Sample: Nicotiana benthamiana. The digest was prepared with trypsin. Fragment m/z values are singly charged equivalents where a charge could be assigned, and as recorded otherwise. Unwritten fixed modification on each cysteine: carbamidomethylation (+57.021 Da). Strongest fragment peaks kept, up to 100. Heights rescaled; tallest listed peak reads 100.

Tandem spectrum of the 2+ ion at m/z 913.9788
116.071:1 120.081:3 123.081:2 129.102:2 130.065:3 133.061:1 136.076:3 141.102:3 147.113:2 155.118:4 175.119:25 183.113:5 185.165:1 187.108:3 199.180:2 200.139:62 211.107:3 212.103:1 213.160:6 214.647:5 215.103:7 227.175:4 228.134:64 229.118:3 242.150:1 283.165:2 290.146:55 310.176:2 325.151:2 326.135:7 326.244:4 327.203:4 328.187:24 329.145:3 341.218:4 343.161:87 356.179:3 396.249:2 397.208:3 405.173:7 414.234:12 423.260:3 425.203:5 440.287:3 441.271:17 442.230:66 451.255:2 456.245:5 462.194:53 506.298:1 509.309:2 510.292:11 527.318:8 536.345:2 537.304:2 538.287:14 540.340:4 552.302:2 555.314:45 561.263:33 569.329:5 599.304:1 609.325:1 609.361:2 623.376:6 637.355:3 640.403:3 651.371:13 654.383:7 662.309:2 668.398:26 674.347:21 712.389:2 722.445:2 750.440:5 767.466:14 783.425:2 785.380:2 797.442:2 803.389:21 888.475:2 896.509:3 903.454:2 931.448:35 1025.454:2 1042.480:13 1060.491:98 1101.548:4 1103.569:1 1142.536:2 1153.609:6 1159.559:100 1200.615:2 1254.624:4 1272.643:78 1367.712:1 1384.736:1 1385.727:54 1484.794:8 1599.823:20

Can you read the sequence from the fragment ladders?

In neutral form, the 2+ precursor at m/z 913.9788 has a mass of 1825.943 Da.

In the y series, reading runs from the C-terminus and begins at water plus a proton (19.018):
y1 175.119: +156.101 = R
y2 290.146: +115.027 = D
y3 405.173: +115.027 = D
y4 462.194: +57.021 = G
y5 561.263: +99.069 = V
y6 674.347: +113.084 = L/I
y7 803.389: +129.042 = E
y8 931.448: +128.059 = Q
y9 1060.491: +129.043 = E
y10 1159.559: +99.068 = V
y11 1272.643: +113.084 = L/I
y12 1385.727: +113.084 = L/I
y13 1484.794: +99.067 = V
y14 1599.823: +115.029 = D
From the last y ion to the intact peptide (MH+): 227.13 = a mass that would fit A + R, or L/I + N, or Q + V

b-ion series, N-terminus onward, starting at 1.007 (a proton):
b2 228.134: +227.127 = a mass that would fit A + R, or L/I + N, or Q + V
b3 343.161: +115.027 = D
b4 442.230: +99.069 = V
b5 555.314: +113.084 = L/I
b6 668.398: +113.084 = L/I
b7 767.466: +99.068 = V
b8 896.509: +129.043 = E
b10 1153.609: +257.100 = a mass that would fit A + W, or C(+57.02) + P, or E + Q

The steps fix <227.127>DVLLVEQELVGDDR, where a mass stands for residues that they leave open. L stands for leucine or isoleucine, which have the same mass.

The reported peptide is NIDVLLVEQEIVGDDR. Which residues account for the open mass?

227.127: NI, 227.127 by calculation
Peptide mass: 1825.942 Da (calculated).

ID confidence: 0.99
Interpreted peaks: {"y(10)": 1159.56, "y(9)": 1060.49, "b(3)": 343.16, "y(11)": 1272.64, "b(4)": 442.23, "b(2)": 228.13, "a(2)": 200.14, "y(2)": 290.15, "y(12)": 1385.73, "y(4)": 462.19, "b(5)": 555.31, "y(8)": 931.45, "y(5)": 561.26, "b(6)": 668.40, "y(1)": 175.12, "int(IDV)": 328.19, "y(6)": 674.35, "y(7)": 803.39, "y(14)": 1599.82, "int(IDVL)": 441.27, "b(7)": 767.47, "b(5)-NH3": 538.29, "b(6)-NH3": 651.37, "y(9)-H2O": 1042.48, "a(4)": 414.23, "a(5)": 527.32, "y(13)": 1484.79, "int(DV)": 215.10, "y(3)": 405.17, "b(3)-NH3": 326.14, "b(10)": 1153.61, "int(VL)": 213.16, "b(4)-NH3": 425.20, "b(7)-NH3": 750.44, "int(LL)": 227.18, "y(11)-H2O": 1254.62, "int(VLL)": 326.24, "b(2)-NH3": 211.11, "a(6)": 640.40, "int(ID)": 229.12, "int(DV-CO)": 187.11, "b(8)": 896.51, "b(5)-H2O": 537.30, "b(3)-H2O": 325.15, "y(7)-H2O": 785.38, "y(10)-NH3": 1142.54, "int(LL-CO)": 199.18, "int(VL-CO)": 185.17, "y(12)-H2O": 1367.71}